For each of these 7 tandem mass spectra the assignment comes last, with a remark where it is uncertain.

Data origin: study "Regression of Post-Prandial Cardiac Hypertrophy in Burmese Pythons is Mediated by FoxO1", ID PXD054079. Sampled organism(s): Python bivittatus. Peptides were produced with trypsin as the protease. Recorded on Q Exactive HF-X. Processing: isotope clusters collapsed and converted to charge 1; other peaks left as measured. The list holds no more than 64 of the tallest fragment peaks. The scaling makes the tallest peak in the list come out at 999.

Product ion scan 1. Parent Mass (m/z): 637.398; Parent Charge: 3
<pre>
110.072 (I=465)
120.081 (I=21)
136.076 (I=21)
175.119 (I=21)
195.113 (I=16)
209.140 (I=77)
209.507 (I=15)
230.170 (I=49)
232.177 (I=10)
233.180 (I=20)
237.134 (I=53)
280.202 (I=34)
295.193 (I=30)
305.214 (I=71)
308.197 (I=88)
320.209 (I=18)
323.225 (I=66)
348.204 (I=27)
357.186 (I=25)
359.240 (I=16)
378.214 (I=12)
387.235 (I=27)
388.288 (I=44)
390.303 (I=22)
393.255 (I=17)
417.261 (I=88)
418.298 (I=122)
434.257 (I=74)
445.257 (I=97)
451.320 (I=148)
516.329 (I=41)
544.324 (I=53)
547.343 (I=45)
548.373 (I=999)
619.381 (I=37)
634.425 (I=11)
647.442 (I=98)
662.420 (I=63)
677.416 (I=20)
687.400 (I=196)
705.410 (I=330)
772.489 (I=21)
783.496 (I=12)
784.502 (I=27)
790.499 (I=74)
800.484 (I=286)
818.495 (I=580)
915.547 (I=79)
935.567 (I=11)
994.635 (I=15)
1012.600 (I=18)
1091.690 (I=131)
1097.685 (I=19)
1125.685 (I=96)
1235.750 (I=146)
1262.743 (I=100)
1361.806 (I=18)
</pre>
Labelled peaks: 451.320 [y1 +K[TMTpro]], 548.373 [y2 +P], 647.442 [y3 +V], 784.502 [y4 +H], 994.635 [y6 +PL], 1091.690 [y7 +P], 434.257 [b1 +[TMTpro]-E], 547.343 [b2 +L], 705.410 [b4 +AS], 818.495 [b5 +L], 915.547 [b6 +P], 1012.600 [b7 +P], 1125.685 [b8 +L], 1262.743 [b9 +H], 1361.806 [b10 +V], 687.400 [b4-H2O], 800.484 [b5-H2O], 677.416 [a4], 790.499 [a5], 1097.685 [a8], 195.113 [PP internal], 209.140 [HV-CO internal], 237.134 [HV internal], 308.197 [LPP internal], 348.204 [PLH internal], 445.257 [PPLH internal], 544.324 [PPLHV internal], 110.072 [immonium H], 305.214 [tag ion]
Putative peptide: [TMTpro]-ELASLPPLHVPK[TMTpro] picked at isotope +1 (prob. 0.99)
PTMs: a TMTpro tag on the N-terminus and a TMTpro tag on K12; Explained intensity: 81%

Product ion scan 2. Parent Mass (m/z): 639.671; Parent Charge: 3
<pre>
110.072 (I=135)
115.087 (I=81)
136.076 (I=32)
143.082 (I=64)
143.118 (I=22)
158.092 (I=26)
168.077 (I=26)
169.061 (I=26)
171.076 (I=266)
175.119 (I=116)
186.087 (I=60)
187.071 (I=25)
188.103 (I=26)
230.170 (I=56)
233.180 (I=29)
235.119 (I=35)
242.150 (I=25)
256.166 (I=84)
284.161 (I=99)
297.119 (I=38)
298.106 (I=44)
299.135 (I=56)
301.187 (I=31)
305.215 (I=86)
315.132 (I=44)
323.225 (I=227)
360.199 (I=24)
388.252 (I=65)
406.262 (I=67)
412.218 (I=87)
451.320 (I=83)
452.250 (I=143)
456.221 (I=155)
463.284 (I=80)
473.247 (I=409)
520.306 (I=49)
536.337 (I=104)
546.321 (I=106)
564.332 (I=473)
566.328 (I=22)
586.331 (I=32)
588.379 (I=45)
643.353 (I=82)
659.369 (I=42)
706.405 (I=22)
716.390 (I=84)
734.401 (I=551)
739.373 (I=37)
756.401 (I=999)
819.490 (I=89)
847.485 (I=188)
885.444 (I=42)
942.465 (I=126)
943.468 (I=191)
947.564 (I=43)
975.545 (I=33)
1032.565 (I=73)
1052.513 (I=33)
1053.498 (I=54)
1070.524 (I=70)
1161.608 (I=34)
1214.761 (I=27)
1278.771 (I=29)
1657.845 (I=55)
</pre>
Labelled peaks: 175.119 [y1 +R], 360.199 [y3 +GQ], 473.247 [y4 +P[Oxidation]], 586.331 [y5 +L], 643.353 [y6 +G], 756.401 [y7 +P[Oxidation]], 885.444 [y8 +E], 942.465 [y9 +G], 1070.524 [y10 +Q], 406.262 [b1 +[TMTpro]-T], 463.284 [b2 +G], 564.332 [b3 +T], 734.401 [b5 +P[Oxidation]G], 847.485 [b6 +L], 975.545 [b7 +Q], 1032.565 [b8 +G], 1161.608 [b9 +E], 158.092 [y1-NH3], 456.221 [y4-NH3], 739.373 [y7-NH3], 1052.513 [y10-H2O], 1053.498 [y10-NH3], 546.321 [b3-H2O], 659.369 [b4-H2O], 716.390 [b5-H2O], 536.337 [a3], 706.405 [a5], 819.490 [a6], 143.082 [P[Oxidation]G-CO internal], 169.061 [GE-H2O internal], 171.076 [P[Oxidation]G internal], 186.087 [QG internal], 187.071 [GE internal], 242.150 [LQ internal], 284.161 [P[Oxidation]GL internal], 297.119 [QGE-H2O internal], 299.135 [P[Oxidation]GQ internal], 315.132 [QGE internal], 412.218 [P[Oxidation]GLQ internal], 305.215 [tag ion]
Putative peptide: [TMTpro]-TGTP[Oxidation]GLQGEP[Oxidation]GLP[Oxidation]GQR (prob. 0.75)

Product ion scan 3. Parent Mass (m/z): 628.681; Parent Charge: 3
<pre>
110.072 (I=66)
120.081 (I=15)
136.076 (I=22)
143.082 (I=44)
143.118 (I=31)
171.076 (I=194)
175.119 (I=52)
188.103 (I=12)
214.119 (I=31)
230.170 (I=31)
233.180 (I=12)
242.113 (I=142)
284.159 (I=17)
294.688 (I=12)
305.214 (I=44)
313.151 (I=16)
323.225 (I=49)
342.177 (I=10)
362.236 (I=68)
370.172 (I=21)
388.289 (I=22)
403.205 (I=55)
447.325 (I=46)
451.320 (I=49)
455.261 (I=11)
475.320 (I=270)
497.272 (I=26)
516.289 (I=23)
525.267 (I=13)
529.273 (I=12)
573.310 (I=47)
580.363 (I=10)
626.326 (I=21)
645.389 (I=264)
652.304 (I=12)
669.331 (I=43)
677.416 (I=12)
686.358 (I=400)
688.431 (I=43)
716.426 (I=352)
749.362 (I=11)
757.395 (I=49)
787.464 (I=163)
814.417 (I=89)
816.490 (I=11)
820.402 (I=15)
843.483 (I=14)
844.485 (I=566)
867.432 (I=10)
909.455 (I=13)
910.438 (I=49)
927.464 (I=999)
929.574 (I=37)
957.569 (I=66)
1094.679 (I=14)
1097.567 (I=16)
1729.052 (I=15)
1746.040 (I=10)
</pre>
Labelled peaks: 175.119 [y1 +R], 403.205 [y4 +GGN], 516.289 [y5 +L], 573.310 [y6 +G], 686.358 [y7 +P[Oxidation]], 757.395 [y8 +A], 814.417 [y9 +G], 927.464 [y10 +P[Oxidation]], 1097.567 [y12 +GI], 362.236 [b1 +[TMTpro]-G], 475.320 [b2 +L], 645.389 [b4 +P[Oxidation]G], 716.426 [b5 +A], 787.464 [b6 +A], 844.485 [b7 +G], 957.569 [b8 +I], 669.331 [y7-NH3], 910.438 [y10-NH3], 447.325 [a2], 688.431 [a5], 816.490 [a7], 929.574 [a8], 143.082 [AA internal], 171.076 [P[Oxidation]G internal], 242.113 [P[Oxidation]GA internal], 284.159 [LP[Oxidation]G internal], 313.151 [P[Oxidation]GAA internal], 342.177 [LGGN internal], 370.172 [P[Oxidation]GAAG internal], 525.267 [P[Oxidation]GAP[Oxidation]GL internal], 305.214 [tag ion]
Putative peptide: [TMTpro]-GLP[Oxidation]GAAGIP[Oxidation]GAP[Oxidation]GLGGNR (prob. 0.75)

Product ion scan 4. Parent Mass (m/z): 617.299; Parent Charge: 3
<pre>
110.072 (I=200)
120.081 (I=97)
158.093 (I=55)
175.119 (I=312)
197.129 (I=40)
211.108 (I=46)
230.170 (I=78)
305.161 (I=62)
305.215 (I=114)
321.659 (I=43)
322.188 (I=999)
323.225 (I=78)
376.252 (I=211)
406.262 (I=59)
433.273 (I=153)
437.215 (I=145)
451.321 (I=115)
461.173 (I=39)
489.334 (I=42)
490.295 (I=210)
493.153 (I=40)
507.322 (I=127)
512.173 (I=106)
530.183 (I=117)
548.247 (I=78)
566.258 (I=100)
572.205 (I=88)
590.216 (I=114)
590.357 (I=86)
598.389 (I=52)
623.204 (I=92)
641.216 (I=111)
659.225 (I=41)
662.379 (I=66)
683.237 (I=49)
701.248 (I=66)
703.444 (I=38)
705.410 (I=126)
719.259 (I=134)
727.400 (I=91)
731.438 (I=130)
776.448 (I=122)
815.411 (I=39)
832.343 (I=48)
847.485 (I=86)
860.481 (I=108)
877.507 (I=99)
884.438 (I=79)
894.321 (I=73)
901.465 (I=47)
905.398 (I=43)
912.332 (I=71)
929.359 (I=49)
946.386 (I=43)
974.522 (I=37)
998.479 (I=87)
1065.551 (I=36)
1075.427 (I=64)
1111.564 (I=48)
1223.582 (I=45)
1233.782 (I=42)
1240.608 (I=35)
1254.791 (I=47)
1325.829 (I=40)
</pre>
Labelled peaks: 175.119 [y1 +R], 322.188 [y2 +F], 437.215 [y3 +D], 590.216 [y4 +E[Cation:Al]], 719.259 [y5 +E], 832.343 [y6 +I], 946.386 [y7 +N], 1075.427 [y8 +E], 376.252 [b1 +[TMTpro]-A], 433.273 [b2 +G], 662.379 [b4 +TQ], 158.093 [y1-NH3], 305.161 [y2-NH3], 572.205 [y4-H2O], 701.248 [y5-H2O], 929.359 [y7-NH3], 120.081 [immonium F], 305.215 [tag ion]
Putative peptide: [TMTpro]-AGTQIENIEEDFR plus an aluminium ion in place of three protons (+23.958 Da), site not determined (prob. 0.90)

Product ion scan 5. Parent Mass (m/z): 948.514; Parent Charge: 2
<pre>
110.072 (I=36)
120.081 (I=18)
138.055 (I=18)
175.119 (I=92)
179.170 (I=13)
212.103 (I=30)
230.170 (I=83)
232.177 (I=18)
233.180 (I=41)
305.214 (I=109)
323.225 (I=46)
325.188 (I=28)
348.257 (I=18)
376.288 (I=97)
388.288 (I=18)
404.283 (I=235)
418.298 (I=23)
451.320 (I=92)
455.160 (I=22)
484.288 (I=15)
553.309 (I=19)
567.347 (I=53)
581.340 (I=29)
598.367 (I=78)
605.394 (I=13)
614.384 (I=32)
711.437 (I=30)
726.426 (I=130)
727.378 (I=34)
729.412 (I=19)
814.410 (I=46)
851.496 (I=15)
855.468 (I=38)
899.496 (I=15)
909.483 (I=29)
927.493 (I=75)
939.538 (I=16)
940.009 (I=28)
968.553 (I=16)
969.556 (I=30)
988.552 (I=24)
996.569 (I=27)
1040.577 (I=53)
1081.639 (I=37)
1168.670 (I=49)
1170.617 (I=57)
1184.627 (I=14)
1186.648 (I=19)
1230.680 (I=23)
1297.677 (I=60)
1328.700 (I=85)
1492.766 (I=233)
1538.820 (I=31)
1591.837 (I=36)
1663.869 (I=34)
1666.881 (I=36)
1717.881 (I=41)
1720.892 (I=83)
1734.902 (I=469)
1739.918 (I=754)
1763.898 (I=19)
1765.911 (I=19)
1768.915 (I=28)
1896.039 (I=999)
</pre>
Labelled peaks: 175.119 [y1 +R], 598.367 [y5], 726.426 [y6 +Q], 855.468 [y7 +E], 968.553 [y8 +L], 1081.639 [y9 +L], 1168.670 [y10 +S], 1328.700 [y11 +C[Carbamidomethyl]], 404.283 [b1 +[TMTpro]-V], 567.347 [b2 +Y], 727.378 [b3 +C[Carbamidomethyl]], 814.410 [b4 +S], 927.493 [b5 +L], 1040.577 [b6 +L], 1297.677 [b8 +EQ], 484.288 [y4-NH3], 581.340 [y5-NH3], 909.483 [b5-H2O], 376.288 [a1], 899.496 [a5], 325.188 [PNI internal], 305.214 [tag ion], 969.556 [y8 13C]
Putative peptide: [TMTpro]-VYC[Carbamidomethyl]SLLEQPNIVR picked at isotope +1 (prob. 0.90)
PTMs: a TMTpro tag on the N-terminus and carbamidomethylation on C3; Explained intensity: 29%

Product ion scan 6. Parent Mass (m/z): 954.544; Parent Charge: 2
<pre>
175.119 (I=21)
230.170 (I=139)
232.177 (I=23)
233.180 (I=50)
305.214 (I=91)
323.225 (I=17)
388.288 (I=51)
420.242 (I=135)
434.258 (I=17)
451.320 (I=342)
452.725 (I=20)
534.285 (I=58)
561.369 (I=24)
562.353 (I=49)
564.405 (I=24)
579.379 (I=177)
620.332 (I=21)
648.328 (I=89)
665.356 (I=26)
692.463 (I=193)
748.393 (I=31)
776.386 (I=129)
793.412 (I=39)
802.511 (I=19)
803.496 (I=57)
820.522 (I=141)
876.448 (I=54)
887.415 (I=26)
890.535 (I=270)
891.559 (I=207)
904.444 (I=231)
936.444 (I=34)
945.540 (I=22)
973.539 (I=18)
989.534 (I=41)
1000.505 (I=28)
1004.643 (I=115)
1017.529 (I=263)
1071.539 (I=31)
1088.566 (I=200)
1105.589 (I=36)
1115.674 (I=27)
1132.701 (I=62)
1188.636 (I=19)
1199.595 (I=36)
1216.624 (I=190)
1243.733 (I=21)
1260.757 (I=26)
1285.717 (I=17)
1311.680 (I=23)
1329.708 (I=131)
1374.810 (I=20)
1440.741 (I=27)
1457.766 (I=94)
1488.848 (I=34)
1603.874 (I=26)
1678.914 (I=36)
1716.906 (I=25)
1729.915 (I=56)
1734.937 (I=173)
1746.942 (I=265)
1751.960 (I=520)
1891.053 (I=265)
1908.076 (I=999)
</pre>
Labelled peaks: 451.320 [y1 +K[TMTpro]], 579.379 [y2 +Q], 692.463 [y3 +L], 820.522 [y4 +Q], 891.559 [y5 +A], 1004.643 [y6 +L], 1132.701 [y7 +Q], 1260.757 [y8 +Q], 1374.810 [y9 +N], 1488.848 [y10 +N], 420.242 [b1 +[TMTpro]-N[Deamidated]], 534.285 [b2 +N], 648.328 [b3 +N], 776.386 [b4 +Q], 904.444 [b5 +Q], 1017.529 [b6 +L], 1088.566 [b7 +A], 1216.624 [b8 +Q], 1329.708 [b9 +L], 1457.766 [b10 +Q], 561.369 [y2-H2O], 562.353 [y2-NH3], 802.511 [y4-H2O], 803.496 [y4-NH3], 1115.674 [y7-NH3], 1243.733 [y8-NH3], 887.415 [b5-NH3], 1000.505 [b6-NH3], 1071.539 [b7-NH3], 1199.595 [b8-NH3], 1440.741 [b10-NH3], 620.332 [a3], 748.393 [a4], 876.448 [a5], 989.534 [a6], 1188.636 [a8], 945.540 [prec-H2O++], 1908.076 [prec], 305.214 [tag ion]
Putative peptide: [TMTpro]-N[Deamidated]NNQQLAQLQK[TMTpro] (prob. 0.98)
PTMs: a TMTpro tag on the N-terminus, deamidation on N1 and a TMTpro tag on K11; Explained intensity: 67%

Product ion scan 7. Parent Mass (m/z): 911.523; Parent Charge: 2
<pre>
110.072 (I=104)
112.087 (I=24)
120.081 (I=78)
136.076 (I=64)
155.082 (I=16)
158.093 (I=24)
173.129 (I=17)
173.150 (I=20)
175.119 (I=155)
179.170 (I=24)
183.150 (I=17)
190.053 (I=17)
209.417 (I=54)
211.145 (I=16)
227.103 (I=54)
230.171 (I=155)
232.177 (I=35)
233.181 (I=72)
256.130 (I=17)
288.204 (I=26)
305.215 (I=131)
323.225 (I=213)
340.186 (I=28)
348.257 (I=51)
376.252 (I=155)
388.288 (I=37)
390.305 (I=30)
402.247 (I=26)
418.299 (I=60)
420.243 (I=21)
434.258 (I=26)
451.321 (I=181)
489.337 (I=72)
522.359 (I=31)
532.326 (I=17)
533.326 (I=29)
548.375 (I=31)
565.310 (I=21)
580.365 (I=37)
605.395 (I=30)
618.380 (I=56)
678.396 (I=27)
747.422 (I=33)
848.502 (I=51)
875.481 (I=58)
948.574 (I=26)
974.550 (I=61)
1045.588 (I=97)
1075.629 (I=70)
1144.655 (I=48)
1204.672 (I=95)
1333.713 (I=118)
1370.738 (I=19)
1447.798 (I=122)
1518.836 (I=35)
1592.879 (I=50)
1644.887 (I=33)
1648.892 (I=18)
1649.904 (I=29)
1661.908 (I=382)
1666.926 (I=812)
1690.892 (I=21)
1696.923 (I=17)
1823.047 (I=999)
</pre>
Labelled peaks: 175.119 [y1 +R], 402.247 [y4 +AGV], 565.310 [y5 +Y], 678.396 [y6 +I], 848.502 [y8 +AV], 1075.629 [y10 +QV], 1204.672 [y11 +E], 1333.713 [y12 +E], 376.252 [b1 +[TMTpro]-A], 489.337 [b2 +I], 618.380 [b3 +E], 747.422 [b4 +E], 875.481 [b5 +Q], 974.550 [b6 +V], 1045.588 [b7 +A], 1144.655 [b8 +V], 158.093 [y1-NH3], 348.257 [a1], 112.087 [immonium R-NH3], 136.076 [immonium Y], 305.215 [tag ion]
Putative peptide: [TMTpro]-AIEEQVAVIYAGVR (prob. 0.99)
PTMs: a TMTpro tag on the N-terminus; Explained intensity: 26%